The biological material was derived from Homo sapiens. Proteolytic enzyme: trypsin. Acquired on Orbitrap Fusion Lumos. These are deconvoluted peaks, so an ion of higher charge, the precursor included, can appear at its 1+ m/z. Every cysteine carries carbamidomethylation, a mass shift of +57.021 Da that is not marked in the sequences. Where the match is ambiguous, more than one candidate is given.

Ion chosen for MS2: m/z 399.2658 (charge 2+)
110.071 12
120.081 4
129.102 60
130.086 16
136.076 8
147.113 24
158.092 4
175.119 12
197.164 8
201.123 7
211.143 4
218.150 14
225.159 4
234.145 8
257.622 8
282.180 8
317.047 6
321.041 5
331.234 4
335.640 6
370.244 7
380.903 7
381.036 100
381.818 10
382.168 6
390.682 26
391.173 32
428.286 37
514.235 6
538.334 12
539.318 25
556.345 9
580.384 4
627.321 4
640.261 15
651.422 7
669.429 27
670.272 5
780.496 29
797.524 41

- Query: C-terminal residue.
  Lysine, K.

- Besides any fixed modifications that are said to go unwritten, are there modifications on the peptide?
  The answer is no.

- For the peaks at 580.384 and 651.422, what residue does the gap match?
  A residue mass of 71.037, that of alanine (A), matches the observed gap of 71.038.

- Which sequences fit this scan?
  KIQPLAK (99%)

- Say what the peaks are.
  129.102  y1-H2O+
130.086  y1-NH3+
147.113  y1+
201.123  y2-NH3+
218.150  y2+
225.159  b2-NH3+
282.180  b5-NH3++
331.234  y3+
370.244  b3+
428.286  y4+
539.318  y5-NH3+
556.345  y5+
580.384  b5+
651.422  b6+
669.429  y6+
797.524  parent+

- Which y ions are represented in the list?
  y1, y2, y3, y4, y5 and y6.